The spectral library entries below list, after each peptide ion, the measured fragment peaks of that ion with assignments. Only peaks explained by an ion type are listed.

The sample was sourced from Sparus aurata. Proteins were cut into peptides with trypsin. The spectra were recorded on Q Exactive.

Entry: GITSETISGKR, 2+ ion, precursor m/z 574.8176
84.04  348 (imm(E-H2O))
84.08  526 (imm(K-NH3))
86.10  770 (imm(L/I))
102.05  223 (imm(E))
112.09  91 (imm(R-NH3))
143.12  1000 (a2)
161.09  96 (TS-CO internal)
171.08  139 (TS-H2O internal)
171.11  557 (b2)
173.13  91 (IS-CO internal)
175.12  461 (y1)
186.12  106 (GK internal)
189.09  254 (TS internal)
201.12  111 (IS internal)
217.08  121 (SE internal)
254.15  95 (b3-H2O)
272.16  180 (b3)
341.18  141 (b4-H2O)
439.24  191 (y8²⁺)
447.26  320 (y4)
489.76  506 (y9²⁺)
560.35  245 (y5)
565.81  112 (precursor-H2O²⁺)
566.30  125 (precursor-NH3²⁺)
661.39  560 (y6)
790.44  316 (y7)
877.47  501 (y8)
978.52  507 (y9)
Est. probability: 0.99

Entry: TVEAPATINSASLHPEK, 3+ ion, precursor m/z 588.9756
129.10  118 (y1-H2O)
130.09  41 (y1-NH3)
141.10  93 (AP-CO internal)
145.10  46 (AT-CO internal)
147.11  102 (y1)
169.10  144 (AP internal)
173.09  108 (AT internal)
173.13  1000 (a2)
187.14  51 (TI-CO internal)
197.13  76 (TI-H2O internal)
201.12  342 (b2)
215.14  344 (TI internal)
227.10  51 (PE internal)
252.13  112 (PAT-H2O internal)
270.14  119 (PAT internal)
286.17  46 (ATI internal)
330.16  97 (b3)
373.21  264 (y3)
397.21  140 (VEAP internal)
492.25  49 (y4-H2O)
510.26  52 (y4)
673.85  46 (y13-H2O²⁺)
674.35  90 (y13-NH3²⁺)
682.86  148 (y13²⁺)
710.38  73 (y6)
745.38  75 (b15²⁺)
763.40  104 (y7-H2O)
781.42  59 (y7)
868.45  93 (y8)
982.49  189 (y9)
1095.57  74 (y10)
1196.62  78 (y11)
Est. probability: 0.99